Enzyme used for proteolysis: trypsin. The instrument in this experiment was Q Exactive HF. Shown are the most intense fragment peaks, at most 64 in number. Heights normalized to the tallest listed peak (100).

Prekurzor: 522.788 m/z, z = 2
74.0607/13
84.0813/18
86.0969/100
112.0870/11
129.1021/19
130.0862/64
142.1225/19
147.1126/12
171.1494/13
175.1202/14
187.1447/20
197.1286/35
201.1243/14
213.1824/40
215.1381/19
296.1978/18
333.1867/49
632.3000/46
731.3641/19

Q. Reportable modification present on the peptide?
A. No, none.

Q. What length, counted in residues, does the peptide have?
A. Peptide length = 10 residues.

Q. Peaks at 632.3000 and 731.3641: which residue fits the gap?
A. The separation is 99.0641, consistent with valine (V) at residue mass 99.0684.

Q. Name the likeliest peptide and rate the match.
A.
  LTVVSPDTGR (prob. 99%)

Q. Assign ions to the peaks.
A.
86.0969,Imm-L/I
333.1867,y(3)+
632.3000,y(6)+
197.1286,b(2)-H2O+
187.1447,a(2)+
731.3641,y(7)+
215.1381,b(2)+
296.1978,b(3)-H2O+
175.1202,y(1)+
201.1243,internal TV
74.0607,Imm-T
112.0870,Imm-R-NH3

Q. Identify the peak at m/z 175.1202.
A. Ion y(1)+ is the peak at m/z 175.1202: the last residue (R), charge 1+.